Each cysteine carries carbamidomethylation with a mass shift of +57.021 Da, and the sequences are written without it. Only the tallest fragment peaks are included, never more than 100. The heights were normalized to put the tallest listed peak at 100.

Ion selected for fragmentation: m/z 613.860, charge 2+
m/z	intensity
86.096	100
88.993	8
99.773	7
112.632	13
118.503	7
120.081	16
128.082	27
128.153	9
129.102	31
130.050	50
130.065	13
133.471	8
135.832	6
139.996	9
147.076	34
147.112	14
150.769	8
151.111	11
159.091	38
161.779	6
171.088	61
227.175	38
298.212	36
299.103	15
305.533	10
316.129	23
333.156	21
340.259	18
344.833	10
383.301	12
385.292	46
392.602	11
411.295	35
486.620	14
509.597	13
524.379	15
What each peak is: 147.076 is y1 +Q, 333.156 is y2 +W, 227.175 is b2 +LL, 340.259 is b3 +L, 411.295 is b4 +A, 524.379 is b5 +L, 130.050 is y1-NH3, 316.129 is y2-NH3, 383.301 is a4, 298.212 is LLA internal, 86.096 is imm. L/I, 159.091 is imm. W
Candidates, best first:
1. LLLALIGAEWQ (prob. 99%)
Modifications: none
Formula: C59H95N13O15
Calculated mass: 1225.7071 Da
Share of listed intensity explained: 53%
Bond coverage: 6 of 10
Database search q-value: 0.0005
Observed mass: 1225.705 Da

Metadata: Sample organism: Schistosoma mansoni. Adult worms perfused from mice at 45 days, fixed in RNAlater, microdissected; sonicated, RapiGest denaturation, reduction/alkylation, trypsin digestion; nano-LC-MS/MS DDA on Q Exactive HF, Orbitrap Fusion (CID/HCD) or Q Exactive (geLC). Protein cleavage by trypsin.